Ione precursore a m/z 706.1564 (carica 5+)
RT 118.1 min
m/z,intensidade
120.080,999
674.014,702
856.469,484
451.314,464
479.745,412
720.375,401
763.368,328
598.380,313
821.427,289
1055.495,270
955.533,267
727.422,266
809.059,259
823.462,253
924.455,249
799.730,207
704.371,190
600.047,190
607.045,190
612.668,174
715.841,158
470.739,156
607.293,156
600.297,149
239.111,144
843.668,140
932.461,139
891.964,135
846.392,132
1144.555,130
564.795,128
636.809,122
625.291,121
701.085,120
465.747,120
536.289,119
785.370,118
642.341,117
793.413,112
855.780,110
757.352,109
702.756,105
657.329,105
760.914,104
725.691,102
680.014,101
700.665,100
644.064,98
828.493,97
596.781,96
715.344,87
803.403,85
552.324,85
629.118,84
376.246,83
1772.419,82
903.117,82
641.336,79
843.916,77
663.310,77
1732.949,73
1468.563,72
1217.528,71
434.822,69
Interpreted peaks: F immonium 120.080 | internal TH 239.111 | b1 376.246 | y1 451.314 | b7-H2O²⁺ 470.739 | b7²⁺ 479.745 | b8²⁺ 536.289 | b9²⁺ 564.795 | y2 598.380 | y12³⁺ 612.668 | precursor-NH3⁵⁺ 702.756 | b12²⁺ 715.344 | b5 720.375 | y3 727.422 | b19³⁺ 763.368 | b6-H2O 803.403 | b20³⁺ 809.059 | b6 821.427 | b14²⁺ 846.392 | y4 856.469 | y5 955.533 | b19²⁺ 1144.555
Suggested sequence: (tmtpro)-ATAGDTHLGGEDFDNRLVNHFVEEFK(tmtpro)
Chance of being right: 99%
Modified residues: a TMTpro tag on the N-terminus and a TMTpro tag on K26; Molecular formula: C144[13C]14H238N38[15N]4O49; Calculated monoisotopic mass: 3525.7774 Da; Error: -9.0 ppm; Matched intensity: 50%; Bonds covered: 15 of 25; Observed mass: 3525.746 Da; Stretches of unproven order: T2-D5, G10-D12, F13-D14, N15-N19

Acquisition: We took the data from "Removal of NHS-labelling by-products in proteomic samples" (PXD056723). The study covers Homo sapiens and Bos taurus. Tryptic digests labelled with TMTpro, quenched/treated with Tris, hydroxylamine or methylamine (or methanol, ammonium hydroxide for protein mix, 3 h); channels pooled and phosphopeptides enriched with magnetic Zr IMAC beads; LC-MS/MS on Orbitrap Ascend. Sample details: strain: Expi293; material: cell line tryptic peptides; treatment: pooled quench conditions; extract: phosphopeptide enriched (Zr IMAC); pooled channels: Tris, hydroxylamine, methylamine quench. The peptides come from proteins digested with trypsin. Setup: Orbitrap Ascend, HCD.